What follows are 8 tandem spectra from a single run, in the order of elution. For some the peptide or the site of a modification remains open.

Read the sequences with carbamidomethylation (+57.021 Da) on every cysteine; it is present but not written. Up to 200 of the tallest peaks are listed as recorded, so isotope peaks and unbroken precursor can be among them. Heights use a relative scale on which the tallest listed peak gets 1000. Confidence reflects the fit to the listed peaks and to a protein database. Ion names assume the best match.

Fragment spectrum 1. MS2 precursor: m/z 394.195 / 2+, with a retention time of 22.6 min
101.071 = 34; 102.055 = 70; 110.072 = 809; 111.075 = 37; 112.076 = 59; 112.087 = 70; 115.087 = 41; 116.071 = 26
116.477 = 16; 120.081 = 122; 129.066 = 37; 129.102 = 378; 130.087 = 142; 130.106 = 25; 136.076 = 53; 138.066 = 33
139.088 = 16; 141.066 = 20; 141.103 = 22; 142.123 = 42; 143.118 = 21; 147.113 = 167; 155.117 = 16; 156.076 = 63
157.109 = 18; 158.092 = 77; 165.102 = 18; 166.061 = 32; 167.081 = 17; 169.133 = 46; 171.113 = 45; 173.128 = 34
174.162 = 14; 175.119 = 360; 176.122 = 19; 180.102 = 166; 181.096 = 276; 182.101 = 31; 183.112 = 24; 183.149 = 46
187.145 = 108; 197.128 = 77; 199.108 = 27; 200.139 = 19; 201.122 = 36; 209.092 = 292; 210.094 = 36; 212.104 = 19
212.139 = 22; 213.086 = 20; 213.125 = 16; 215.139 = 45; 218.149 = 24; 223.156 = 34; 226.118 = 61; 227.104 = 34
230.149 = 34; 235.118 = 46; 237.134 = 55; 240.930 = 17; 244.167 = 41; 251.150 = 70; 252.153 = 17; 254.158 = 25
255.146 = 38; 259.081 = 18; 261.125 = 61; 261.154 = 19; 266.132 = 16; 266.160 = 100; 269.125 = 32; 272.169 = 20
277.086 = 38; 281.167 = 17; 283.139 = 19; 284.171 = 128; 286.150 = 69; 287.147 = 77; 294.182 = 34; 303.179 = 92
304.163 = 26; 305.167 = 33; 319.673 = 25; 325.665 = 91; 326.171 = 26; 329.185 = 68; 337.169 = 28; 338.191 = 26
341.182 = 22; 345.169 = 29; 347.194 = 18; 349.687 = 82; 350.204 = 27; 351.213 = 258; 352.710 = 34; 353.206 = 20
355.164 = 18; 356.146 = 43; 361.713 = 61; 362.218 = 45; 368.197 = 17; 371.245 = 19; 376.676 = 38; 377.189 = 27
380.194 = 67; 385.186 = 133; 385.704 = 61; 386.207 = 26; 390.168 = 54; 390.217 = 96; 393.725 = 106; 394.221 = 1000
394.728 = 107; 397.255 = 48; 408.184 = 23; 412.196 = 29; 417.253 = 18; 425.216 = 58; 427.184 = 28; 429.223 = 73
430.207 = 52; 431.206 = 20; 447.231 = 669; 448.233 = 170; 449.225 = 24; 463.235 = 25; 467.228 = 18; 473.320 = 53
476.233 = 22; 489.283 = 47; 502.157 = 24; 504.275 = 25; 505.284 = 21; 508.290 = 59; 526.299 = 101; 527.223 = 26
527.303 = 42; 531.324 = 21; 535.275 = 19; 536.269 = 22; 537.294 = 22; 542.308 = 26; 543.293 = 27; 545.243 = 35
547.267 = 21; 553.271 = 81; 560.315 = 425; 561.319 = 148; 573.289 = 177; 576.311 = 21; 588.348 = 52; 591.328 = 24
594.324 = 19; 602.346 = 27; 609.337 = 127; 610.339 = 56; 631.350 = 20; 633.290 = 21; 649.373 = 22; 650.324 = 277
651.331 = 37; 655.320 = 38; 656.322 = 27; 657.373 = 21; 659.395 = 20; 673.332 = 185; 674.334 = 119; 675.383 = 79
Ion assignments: none
Likeliest peptide: not identified

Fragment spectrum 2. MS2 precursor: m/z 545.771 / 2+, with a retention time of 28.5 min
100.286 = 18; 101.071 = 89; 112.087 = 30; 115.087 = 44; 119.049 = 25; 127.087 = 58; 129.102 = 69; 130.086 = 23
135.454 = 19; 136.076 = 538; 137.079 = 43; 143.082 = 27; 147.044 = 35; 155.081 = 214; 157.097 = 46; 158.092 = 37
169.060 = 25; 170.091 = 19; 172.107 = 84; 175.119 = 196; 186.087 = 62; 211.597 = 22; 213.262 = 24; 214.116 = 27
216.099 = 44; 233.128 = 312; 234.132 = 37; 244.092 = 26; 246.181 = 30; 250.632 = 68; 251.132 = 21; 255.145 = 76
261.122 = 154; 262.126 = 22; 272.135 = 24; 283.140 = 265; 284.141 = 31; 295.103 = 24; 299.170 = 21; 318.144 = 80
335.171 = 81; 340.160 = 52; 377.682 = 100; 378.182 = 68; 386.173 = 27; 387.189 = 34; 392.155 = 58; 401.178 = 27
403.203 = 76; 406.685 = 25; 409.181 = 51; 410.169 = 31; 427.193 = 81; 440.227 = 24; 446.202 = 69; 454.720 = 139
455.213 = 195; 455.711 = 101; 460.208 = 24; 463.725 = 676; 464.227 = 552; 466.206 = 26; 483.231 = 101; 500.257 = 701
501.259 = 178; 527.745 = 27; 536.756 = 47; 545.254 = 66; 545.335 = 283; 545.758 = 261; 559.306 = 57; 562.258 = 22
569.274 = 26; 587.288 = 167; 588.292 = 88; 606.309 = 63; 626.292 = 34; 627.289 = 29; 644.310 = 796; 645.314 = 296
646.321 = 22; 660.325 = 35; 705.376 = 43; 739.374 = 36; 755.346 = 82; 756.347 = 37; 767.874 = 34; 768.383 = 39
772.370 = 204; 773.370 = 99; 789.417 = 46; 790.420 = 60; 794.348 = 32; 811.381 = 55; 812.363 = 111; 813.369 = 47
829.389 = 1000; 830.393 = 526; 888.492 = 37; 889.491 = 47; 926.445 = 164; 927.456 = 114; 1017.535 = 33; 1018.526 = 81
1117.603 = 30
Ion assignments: none
Likeliest peptide: no peptide assigned
Seems to contain ions of: YPGQGSPGGNR (2+, m/z 545.26): 175.119 = y(1); 261.122 = b(2); 318.144 = b(3); 403.203 = y(4); 446.202 = b(4); 500.257 = y(5); 587.288 = y(6); 644.310 = y(7); 772.370 = y(8); 829.389 = y(9); 926.445 = y(10)

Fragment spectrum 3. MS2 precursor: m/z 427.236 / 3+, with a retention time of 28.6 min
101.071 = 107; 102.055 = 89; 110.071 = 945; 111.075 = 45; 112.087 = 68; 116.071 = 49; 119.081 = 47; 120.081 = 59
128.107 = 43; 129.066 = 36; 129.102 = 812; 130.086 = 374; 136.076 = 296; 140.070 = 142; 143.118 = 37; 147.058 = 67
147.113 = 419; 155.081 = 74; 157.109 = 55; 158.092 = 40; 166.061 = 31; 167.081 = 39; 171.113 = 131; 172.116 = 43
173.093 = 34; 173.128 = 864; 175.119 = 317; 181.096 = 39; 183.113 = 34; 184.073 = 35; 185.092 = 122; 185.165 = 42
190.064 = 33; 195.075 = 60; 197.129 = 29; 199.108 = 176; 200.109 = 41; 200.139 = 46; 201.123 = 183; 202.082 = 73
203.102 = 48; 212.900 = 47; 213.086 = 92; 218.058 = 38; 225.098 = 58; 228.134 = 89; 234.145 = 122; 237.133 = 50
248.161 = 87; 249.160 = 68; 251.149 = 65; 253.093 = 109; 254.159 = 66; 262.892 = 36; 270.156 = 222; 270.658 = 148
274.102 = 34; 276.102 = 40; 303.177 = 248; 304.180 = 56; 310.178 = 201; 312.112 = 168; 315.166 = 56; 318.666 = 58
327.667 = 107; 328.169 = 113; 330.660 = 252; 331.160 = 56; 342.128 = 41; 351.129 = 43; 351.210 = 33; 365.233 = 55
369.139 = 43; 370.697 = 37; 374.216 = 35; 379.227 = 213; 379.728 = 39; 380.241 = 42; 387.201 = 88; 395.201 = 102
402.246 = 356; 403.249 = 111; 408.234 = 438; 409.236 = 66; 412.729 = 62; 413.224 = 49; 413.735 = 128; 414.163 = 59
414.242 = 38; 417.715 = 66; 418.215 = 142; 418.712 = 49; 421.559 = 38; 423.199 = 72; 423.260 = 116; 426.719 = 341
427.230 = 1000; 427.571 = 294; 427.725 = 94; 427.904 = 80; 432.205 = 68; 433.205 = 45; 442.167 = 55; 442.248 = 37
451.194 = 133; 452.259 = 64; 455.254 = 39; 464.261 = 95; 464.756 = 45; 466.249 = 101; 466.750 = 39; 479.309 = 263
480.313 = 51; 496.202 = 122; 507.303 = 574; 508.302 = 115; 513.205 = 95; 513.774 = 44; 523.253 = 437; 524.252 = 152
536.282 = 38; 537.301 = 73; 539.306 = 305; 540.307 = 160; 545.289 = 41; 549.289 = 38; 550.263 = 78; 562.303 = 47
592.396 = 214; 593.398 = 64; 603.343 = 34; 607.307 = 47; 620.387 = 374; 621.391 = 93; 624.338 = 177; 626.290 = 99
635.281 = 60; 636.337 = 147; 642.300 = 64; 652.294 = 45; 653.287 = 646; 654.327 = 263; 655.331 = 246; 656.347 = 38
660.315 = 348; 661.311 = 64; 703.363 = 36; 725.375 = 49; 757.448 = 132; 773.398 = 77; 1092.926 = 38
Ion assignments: none
Likeliest peptide: none found

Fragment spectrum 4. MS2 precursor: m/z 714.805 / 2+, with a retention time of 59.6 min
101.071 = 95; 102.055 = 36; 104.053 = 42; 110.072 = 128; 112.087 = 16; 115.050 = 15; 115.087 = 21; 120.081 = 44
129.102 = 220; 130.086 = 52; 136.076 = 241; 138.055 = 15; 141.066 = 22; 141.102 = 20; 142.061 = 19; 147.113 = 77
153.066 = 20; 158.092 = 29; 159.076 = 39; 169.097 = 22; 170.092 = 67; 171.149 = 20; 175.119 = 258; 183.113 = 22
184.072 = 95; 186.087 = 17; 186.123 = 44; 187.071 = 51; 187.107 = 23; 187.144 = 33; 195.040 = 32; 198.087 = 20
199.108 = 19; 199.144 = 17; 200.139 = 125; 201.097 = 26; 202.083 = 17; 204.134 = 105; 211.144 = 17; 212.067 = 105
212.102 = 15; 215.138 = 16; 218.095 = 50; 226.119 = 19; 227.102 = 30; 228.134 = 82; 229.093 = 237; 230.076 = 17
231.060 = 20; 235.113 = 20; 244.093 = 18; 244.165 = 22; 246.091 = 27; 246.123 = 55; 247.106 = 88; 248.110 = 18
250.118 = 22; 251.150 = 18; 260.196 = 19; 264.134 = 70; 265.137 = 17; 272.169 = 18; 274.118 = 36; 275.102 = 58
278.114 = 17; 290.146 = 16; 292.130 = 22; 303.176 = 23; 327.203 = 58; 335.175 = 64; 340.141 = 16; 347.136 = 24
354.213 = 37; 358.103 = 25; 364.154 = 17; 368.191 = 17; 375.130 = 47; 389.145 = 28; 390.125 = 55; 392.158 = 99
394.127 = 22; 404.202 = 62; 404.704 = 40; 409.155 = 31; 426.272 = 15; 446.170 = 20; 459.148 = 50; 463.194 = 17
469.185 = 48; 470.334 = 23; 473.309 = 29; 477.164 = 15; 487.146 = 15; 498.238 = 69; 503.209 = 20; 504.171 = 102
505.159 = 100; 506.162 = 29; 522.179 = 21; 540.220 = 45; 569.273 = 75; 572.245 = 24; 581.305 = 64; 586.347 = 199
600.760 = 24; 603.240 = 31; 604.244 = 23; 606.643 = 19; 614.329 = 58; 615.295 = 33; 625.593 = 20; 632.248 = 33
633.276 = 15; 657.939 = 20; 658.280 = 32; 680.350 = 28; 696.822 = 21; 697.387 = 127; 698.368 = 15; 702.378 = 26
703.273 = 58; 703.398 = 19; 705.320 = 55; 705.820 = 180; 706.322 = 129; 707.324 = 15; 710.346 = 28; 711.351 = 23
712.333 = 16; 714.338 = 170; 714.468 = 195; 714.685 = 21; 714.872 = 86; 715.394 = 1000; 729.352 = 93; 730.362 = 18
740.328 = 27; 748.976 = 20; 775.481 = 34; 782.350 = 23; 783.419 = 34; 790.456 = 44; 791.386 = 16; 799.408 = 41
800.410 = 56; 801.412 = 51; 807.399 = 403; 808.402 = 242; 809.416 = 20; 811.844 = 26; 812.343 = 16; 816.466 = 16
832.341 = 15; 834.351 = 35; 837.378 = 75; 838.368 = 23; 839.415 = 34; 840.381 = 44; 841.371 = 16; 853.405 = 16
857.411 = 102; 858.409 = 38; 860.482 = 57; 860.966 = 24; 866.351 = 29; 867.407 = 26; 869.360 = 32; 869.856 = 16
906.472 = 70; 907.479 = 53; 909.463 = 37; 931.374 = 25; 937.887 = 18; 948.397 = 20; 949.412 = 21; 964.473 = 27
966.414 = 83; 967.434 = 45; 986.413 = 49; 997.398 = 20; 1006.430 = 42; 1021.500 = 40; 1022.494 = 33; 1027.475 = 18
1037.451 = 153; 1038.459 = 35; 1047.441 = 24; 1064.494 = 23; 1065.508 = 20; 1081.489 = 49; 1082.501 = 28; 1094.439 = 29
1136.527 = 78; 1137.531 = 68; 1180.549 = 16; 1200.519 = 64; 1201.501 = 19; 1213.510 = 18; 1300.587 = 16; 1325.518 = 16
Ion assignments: 147.113 = y(1) +K; 204.134 = y(2) +G; 335.175 = y(3) +M; 498.238 = y(4) +Y; 569.273 = y(5) +A; 837.378 = y(7) +MH; 966.414 = y(8) +E; 1037.451 = y(9) +A; 1200.519 = y(10) +Y; 600.760 = y(10)^2; 229.093 = b(2) +NN; 392.158 = b(3) +Y; 463.194 = b(4) +A; 931.374 = b(8); 1094.439 = b(9) +Y; 129.102 = y(1)-H2O; 130.086 = y(1)-NH3; 186.123 = y(2)-H2O; 187.107 = y(2)-NH3; 948.397 = y(8)-H2O; 212.067 = b(2)-NH3; 375.130 = b(3)-NH3; 446.170 = b(4)-NH3; 201.097 = a(2); 340.141 = MHA internal; 469.185 = AEMH internal; 503.209 = MHAY internal; 102.055 = immonium E; 104.053 = immonium M; 110.072 = immonium H; 136.076 = immonium Y; 1038.459 = y(9) 13C
Likeliest peptide: NNYAEMHAYMGK, firm, 99%
Modified residues: none | Cleavages seen: 9 of 11 | From protein: Glutamate receptor ionotropic, NMDA 2B (Grin2b, Q01097) | Organism: Mus musculus

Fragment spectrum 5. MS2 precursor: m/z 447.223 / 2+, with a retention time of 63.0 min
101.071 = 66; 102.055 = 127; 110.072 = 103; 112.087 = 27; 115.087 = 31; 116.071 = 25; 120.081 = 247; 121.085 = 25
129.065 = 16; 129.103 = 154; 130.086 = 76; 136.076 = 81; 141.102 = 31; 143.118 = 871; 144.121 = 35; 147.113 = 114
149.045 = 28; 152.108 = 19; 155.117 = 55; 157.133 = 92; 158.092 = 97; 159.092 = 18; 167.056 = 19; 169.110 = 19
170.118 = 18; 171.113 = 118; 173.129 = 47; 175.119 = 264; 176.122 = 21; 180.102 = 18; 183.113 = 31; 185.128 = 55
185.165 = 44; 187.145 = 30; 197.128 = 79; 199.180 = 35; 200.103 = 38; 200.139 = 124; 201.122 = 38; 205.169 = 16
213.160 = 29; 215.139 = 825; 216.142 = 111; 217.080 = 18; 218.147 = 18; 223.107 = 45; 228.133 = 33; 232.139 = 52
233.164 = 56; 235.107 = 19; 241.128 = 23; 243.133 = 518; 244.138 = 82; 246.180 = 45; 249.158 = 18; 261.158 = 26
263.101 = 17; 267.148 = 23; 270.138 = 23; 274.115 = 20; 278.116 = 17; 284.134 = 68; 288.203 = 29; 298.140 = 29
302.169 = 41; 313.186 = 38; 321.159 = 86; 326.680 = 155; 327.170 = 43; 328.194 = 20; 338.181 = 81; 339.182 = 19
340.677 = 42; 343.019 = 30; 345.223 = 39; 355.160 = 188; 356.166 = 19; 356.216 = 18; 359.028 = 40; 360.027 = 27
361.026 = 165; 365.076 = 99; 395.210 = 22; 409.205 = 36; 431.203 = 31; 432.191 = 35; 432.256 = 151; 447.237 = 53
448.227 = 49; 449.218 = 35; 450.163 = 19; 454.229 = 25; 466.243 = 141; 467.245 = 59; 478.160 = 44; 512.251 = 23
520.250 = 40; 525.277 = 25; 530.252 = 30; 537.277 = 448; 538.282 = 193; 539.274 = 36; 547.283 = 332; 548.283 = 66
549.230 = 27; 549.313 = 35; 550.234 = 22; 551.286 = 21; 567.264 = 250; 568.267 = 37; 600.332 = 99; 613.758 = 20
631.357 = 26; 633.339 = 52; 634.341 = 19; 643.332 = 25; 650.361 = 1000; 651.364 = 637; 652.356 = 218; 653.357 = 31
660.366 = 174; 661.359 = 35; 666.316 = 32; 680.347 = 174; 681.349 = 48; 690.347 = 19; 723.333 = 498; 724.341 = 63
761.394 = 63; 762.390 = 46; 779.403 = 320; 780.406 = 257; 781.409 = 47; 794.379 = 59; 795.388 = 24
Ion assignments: none
Likeliest peptide: unassigned
Seems to contain ions of: LELAQYR (2+, m/z 446.75): 175.119 = y(1); 243.133 = b(2); 338.181 = y(2); 356.216 = b(3); 466.243 = y(3); 537.277 = y(4); 650.361 = y(5); 779.403 = y(6)

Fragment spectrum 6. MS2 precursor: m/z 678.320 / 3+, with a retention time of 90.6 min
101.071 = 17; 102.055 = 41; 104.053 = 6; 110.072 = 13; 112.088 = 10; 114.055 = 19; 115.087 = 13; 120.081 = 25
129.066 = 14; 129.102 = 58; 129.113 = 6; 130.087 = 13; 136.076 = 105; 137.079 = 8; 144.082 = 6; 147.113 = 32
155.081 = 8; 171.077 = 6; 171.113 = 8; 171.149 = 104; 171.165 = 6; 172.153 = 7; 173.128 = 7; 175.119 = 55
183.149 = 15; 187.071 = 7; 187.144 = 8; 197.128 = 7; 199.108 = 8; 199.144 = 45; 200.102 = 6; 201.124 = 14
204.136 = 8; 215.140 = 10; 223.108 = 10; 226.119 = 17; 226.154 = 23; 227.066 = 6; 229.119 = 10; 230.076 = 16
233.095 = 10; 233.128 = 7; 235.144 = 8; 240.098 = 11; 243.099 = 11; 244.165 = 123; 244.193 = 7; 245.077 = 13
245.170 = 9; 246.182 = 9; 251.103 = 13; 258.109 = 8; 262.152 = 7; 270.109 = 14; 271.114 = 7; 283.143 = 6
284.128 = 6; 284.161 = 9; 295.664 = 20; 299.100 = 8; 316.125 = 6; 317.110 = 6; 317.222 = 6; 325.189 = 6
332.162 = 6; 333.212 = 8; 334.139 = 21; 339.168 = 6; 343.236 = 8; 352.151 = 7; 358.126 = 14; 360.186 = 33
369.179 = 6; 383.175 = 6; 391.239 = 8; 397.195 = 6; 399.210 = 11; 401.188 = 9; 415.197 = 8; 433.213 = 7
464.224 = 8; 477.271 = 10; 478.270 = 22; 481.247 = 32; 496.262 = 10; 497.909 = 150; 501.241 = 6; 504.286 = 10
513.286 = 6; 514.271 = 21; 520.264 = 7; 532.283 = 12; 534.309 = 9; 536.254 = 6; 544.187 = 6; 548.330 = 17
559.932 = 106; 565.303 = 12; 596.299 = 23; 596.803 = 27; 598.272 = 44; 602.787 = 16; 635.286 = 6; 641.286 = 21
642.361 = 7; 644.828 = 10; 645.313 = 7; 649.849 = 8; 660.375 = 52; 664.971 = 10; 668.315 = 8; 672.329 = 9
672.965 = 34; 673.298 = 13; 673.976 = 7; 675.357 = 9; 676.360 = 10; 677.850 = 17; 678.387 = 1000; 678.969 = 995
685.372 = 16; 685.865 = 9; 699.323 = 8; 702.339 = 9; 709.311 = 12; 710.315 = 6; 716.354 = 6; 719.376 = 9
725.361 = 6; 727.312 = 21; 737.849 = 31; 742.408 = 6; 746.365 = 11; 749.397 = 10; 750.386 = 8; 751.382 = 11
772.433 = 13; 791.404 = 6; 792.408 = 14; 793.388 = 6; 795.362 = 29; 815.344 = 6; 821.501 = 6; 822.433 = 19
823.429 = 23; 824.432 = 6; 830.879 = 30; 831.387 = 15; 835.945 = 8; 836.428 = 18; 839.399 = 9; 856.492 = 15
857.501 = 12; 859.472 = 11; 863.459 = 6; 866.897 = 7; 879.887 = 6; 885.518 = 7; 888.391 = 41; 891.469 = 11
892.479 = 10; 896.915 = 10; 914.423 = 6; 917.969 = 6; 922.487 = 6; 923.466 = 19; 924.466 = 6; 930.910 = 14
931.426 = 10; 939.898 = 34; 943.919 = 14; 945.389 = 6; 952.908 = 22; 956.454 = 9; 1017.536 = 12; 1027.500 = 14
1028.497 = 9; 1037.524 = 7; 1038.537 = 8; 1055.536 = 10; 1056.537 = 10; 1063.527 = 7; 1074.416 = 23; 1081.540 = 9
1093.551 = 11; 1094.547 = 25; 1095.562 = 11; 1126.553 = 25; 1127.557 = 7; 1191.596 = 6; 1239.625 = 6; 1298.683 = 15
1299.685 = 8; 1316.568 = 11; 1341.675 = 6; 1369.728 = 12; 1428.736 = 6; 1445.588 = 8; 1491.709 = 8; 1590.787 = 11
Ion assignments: 175.119 = y(1) +R; 534.309 = y(4) +M(ox)VL; 749.397 = y(6) +SQ; 836.428 = y(7) +S; 923.466 = y(8) +S; 1081.540 = y(10) +GT; 199.108 = b(2) +TP; 727.312 = b(6); 772.433 = y(7)-CH4SO; 1017.536 = y(10)-CH4SO; 1063.527 = y(10)-H2O; 645.313 = y(12)-NH3^2; 415.197 = b(4)-H2O; 171.113 = a(2); 101.071 = immonium Q; 104.053 = immonium M; 112.088 = immonium R-NH3; 120.081 = immonium F; 129.113 = immonium R; 136.076 = immonium Y; 137.079 = immonium Y 13C; 924.466 = y(8) 13C
Likeliest peptide: TPSFMYPQGTSSSQM(ox)VLR, good, 90%
Modified residues: oxidation on M15 | Cleavages seen: 8 of 17 | From protein: Neurofascin (Nfasc, Q810U3) | Organism: Mus musculus

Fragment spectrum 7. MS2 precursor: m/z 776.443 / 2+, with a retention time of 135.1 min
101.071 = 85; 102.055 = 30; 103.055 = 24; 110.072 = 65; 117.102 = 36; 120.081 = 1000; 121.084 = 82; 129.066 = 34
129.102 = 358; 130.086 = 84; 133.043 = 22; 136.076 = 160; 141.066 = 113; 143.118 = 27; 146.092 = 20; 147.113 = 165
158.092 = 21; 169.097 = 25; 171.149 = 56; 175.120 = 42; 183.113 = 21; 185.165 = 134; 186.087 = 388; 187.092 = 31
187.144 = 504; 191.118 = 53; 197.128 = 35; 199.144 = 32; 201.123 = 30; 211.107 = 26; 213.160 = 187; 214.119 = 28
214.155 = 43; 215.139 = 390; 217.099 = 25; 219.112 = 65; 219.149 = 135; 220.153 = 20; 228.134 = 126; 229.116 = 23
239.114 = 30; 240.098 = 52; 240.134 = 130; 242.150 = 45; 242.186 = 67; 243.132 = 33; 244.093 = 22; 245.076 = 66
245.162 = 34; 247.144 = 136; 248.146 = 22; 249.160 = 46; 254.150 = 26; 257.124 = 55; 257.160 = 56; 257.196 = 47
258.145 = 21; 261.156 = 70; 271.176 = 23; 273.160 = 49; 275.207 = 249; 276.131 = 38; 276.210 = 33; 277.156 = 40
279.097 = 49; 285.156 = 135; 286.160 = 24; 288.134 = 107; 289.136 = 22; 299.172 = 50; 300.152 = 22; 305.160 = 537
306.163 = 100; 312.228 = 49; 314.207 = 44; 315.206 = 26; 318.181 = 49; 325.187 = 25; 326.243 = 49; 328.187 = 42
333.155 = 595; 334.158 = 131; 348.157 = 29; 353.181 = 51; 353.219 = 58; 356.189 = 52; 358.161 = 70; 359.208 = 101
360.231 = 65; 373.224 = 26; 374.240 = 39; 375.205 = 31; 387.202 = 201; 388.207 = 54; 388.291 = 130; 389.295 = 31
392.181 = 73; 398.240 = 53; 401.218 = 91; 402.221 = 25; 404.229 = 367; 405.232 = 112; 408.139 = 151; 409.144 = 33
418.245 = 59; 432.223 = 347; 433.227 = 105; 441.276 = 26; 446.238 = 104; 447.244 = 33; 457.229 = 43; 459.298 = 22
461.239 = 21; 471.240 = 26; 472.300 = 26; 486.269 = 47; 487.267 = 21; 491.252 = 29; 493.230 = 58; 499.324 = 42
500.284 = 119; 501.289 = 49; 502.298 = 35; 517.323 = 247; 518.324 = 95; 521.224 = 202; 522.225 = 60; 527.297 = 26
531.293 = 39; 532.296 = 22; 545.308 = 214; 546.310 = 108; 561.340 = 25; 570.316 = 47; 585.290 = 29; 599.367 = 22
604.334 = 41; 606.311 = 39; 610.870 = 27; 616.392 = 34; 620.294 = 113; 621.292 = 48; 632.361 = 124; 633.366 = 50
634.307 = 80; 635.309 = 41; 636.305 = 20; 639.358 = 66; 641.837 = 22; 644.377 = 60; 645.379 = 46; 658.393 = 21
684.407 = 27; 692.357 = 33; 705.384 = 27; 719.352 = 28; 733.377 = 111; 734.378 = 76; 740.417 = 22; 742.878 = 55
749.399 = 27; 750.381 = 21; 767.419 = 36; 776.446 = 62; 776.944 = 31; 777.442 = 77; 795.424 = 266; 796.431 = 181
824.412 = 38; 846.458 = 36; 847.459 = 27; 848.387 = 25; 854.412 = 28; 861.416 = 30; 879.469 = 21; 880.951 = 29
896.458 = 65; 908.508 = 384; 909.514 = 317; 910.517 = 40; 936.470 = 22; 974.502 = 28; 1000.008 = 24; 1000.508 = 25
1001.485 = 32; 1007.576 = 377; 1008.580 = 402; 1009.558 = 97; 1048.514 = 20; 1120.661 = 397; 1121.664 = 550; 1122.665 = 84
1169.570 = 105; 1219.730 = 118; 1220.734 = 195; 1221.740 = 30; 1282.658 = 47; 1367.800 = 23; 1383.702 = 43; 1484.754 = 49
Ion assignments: none
Likeliest peptide: unassigned
Seems to contain ions of: VVELLADIVQNSSLEDSQIEK (3+, m/z 777.08): 147.113 = y(1); 199.144 = b(2); 328.187 = b(3); 604.334 = y(5); 719.352 = y(6); 740.417 = b(7); 1048.514 = y(9)

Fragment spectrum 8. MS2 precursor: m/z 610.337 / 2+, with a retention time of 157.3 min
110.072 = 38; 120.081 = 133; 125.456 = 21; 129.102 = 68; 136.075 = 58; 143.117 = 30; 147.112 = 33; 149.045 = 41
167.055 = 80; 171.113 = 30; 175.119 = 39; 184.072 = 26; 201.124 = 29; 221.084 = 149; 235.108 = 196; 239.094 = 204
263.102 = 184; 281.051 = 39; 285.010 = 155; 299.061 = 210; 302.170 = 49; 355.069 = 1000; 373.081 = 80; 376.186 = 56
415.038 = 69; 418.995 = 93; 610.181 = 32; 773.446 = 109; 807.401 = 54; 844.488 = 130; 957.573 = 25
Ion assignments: none
Likeliest peptide: unknown

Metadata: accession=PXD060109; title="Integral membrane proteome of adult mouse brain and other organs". Organism: Mus musculus. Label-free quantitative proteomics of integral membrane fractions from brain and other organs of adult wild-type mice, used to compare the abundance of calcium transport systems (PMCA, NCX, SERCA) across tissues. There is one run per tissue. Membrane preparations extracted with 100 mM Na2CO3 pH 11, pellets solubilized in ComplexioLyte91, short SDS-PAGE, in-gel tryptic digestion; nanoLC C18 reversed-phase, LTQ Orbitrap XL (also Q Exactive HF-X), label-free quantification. The protease here was trypsin.